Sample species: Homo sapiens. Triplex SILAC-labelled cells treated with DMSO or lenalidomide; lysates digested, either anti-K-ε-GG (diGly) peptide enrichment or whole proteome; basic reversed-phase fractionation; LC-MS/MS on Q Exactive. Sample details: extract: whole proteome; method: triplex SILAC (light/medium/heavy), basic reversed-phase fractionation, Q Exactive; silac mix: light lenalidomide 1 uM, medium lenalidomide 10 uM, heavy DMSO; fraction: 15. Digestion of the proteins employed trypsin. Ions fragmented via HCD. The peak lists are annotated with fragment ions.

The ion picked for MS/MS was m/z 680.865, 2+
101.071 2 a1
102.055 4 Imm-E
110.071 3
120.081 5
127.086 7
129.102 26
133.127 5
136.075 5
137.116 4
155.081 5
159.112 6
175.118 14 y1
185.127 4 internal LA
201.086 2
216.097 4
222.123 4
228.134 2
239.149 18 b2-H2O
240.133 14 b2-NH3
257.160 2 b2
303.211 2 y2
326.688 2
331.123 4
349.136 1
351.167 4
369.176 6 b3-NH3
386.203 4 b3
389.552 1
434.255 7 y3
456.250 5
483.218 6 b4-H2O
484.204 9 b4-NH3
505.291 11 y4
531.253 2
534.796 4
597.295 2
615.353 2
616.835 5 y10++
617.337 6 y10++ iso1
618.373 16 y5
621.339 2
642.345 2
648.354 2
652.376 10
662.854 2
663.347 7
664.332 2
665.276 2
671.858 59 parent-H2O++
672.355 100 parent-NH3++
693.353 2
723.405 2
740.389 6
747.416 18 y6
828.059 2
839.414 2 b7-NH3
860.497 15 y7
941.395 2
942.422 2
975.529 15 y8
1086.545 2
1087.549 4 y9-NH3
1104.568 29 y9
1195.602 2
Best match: QKEDLELAMKR (near certain, 99%)
Chemical formula: C57H101N17O19S; Matched intensity: 71%; Bonds covered: 10 of 10; Residues the ladder does not order: none